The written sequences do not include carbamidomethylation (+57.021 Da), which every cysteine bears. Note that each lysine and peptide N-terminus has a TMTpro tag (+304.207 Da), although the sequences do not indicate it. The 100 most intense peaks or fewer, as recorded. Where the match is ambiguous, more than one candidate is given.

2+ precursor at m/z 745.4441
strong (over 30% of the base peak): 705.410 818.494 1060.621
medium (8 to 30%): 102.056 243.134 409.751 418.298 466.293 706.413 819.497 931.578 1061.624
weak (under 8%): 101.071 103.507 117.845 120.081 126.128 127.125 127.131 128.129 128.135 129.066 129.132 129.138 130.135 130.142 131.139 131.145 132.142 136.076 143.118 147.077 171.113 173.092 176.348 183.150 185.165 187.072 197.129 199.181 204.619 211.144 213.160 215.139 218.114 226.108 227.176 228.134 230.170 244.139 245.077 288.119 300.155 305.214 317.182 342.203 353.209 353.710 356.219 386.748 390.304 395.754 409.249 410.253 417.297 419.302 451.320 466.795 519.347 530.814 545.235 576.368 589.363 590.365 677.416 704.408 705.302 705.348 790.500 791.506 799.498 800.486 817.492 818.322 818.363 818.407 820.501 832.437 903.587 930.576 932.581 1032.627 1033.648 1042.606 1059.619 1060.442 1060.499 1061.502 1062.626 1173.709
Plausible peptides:
1. ITGEILEIVAGA 98%
Formula: C61[13C]7H117N13[15N]2O21
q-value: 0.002
Observed mass: 1488.874 Da
Cleavage: one end was not made by the enzyme
Order taken from the database: G11-A12
Fragment ions: [(102.056, "imm E"), (126.128, "reporter"), (127.125, "reporter"), (127.131, "reporter"), (128.129, "reporter"), (128.135, "reporter"), (129.066, "y2-H2O"), (129.132, "reporter"), (129.138, "reporter"), (130.135, "reporter"), (130.142, "reporter"), (131.139, "reporter"), (131.145, "reporter"), (132.142, "reporter"), (143.118, "internal-VA-CO"), (147.077, "y2"), (171.113, "internal-VA"), (185.165, "internal-IV-CO"), (187.072, "internal-GE"), (199.181, "internal-IL-CO"), (213.160, "internal-IV"), (215.139, "internal-EI-CO"), (218.114, "y3"), (227.176, "internal-IL"), (228.134, "internal-VAG"), (243.134, "internal-EI"), (244.139, "internal-EI iso1"), (288.119, "internal-TGE"), (300.155, "internal-GEI"), (305.214, "cleaved tag"), (317.182, "y4"), (342.203, "internal-EIV"), (356.219, "internal-EIL"), (390.304, "a1"), (418.298, "b1"), (419.302, "b1 iso1"), (519.347, "b2"), (576.368, "b3"), (677.416, "a4"), (705.410, "b4"), (706.413, "b4 iso1"), (790.500, "a5"), (791.506, "a5 iso1"), (800.486, "b5-H2O"), (818.494, "b5"), (819.497, "b5 iso1"), (820.501, "b5 iso2"), (903.587, "a6"), (931.578, "b6"), (932.581, "b6 iso1"), (1032.627, "a7"), (1042.606, "b7-H2O"), (1060.621, "b7"), (1061.624, "b7 iso1"), (1062.626, "b7 iso2"), (1173.709, "b8")]

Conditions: The sample was prepared from Arabidopsis thaliana. Sample details: material: seedlings; medium: MS solid medium. Protease for the digest: trypsin. Instrument: Q Exactive HF, HCD.